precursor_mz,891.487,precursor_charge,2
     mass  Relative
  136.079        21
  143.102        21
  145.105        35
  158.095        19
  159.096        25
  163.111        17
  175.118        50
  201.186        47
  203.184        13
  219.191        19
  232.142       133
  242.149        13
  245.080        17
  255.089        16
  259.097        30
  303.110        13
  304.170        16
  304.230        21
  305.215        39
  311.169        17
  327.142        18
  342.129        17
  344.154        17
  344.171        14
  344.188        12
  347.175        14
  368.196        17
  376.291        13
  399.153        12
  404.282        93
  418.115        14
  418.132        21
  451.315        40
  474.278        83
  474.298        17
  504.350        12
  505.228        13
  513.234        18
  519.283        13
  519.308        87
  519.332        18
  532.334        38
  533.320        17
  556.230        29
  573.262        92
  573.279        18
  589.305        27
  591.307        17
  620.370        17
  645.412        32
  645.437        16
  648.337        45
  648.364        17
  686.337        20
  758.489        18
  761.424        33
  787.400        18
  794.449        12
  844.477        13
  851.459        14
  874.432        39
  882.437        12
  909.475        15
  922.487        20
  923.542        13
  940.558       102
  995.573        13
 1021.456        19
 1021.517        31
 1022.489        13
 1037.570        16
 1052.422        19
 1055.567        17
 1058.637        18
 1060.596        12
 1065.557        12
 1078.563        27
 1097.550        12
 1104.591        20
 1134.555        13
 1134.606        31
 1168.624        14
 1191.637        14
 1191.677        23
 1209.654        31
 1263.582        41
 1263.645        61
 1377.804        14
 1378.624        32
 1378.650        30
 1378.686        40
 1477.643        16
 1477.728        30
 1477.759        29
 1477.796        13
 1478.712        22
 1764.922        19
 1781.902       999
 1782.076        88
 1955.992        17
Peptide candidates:
1. (+304.21)-VDELFSTIPEDGR [99%]
PTMs: an iTRAQ 8-plex tag on the N-terminus | Intensity explained: 24% | Bonds covered: 9 of 12 | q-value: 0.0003 | From protein: NAD(P)-binding domain-containing protein (Ahy_B03g068348, A0A445A9P7) | Organism: Arachis hypogaea
Matched peaks:
m/z 158.095: y1-17
m/z 175.118: y1
m/z 232.142: y2
m/z 305.215: intact tag
m/z 342.129: int. PED
m/z 376.291: a1
m/z 399.153: int. PEDG
m/z 404.282: b1
m/z 505.228: int. DELF
m/z 519.308: b2
m/z 556.230: y5-17
m/z 573.262: y5
m/z 686.337: y6
m/z 761.424: b4
m/z 787.400: y7
m/z 874.432: y8
m/z 1078.563: b7-18
m/z 1191.637: b8-18
m/z 1209.654: b8
m/z 1263.645: y11
m/z 1378.650: y12

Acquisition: Organism(s): Arachis hypogaea. Recorded for this sample: run type: fraction series; material: shell; extract: high-pH reversed-phase peptide fraction; itraq channels: mixed treatment conditions. Digestion of the proteins employed trypsin. Acquired on TripleTOF 5600.